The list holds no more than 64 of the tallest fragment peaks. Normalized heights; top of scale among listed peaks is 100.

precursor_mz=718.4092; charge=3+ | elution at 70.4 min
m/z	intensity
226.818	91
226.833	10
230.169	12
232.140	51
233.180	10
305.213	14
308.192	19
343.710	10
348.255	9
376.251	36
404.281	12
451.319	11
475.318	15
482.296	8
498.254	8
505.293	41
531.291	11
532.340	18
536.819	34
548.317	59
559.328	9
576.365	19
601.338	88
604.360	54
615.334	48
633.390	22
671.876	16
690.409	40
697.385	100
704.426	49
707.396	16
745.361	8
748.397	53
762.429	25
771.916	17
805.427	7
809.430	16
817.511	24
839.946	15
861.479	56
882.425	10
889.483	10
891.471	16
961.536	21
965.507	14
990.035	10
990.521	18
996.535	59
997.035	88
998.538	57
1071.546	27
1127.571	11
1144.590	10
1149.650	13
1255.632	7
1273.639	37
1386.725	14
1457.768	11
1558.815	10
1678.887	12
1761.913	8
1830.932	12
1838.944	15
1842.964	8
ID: [TMTpro]-AVTADELGEALK[TMTpro]DGR, 0.99
Modified residues: a TMTpro tag on the N-terminus and a TMTpro tag on K12 | Formula: C80[13C]14H159N21[15N]4O31 | Calculated mass: 2152.1985 Da | Mass error: +3.4 ppm | Bonds covered: 8 of 14 | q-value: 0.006 | Protein's organism: Bdellovibrio bacteriovorus | Precursor neutral mass: 2152.206 Da
Peak assignments: y2 = 232.14, whole tag = 305.21, a1 = 348.26, b1 = 376.25, b2 = 475.32, y6++ = 482.30, b3 = 576.37, b5 = 762.43, y13++ = 839.95, y14++ = 889.48, b6 = 891.47, b13++ = 961.54, y8 = 1149.65, y13 = 1678.89

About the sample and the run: Cleaved with trypsin. The mass spectrometer was Orbitrap Fusion Lumos.